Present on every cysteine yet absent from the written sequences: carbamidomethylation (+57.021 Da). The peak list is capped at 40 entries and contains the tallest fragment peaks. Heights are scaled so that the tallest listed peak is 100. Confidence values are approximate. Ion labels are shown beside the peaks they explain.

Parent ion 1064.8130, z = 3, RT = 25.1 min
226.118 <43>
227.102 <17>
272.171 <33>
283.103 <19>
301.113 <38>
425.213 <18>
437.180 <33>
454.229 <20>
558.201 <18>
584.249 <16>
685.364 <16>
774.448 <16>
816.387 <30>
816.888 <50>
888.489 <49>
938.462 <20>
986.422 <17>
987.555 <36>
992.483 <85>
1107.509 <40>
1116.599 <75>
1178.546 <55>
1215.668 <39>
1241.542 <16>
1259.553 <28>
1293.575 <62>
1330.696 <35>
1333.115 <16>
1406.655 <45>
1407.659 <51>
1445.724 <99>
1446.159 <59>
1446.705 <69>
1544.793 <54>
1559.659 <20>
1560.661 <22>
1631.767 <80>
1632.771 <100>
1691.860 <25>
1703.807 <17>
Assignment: none found
Neutral mass: 3191.417 Da

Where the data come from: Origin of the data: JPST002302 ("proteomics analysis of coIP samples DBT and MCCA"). Origin (species): Mus musculus. Sample details: treatment: anti-MCCA antibody pull-down. Proteins were proteolysed with trypsin. These are HCD spectra acquired on Q Exactive.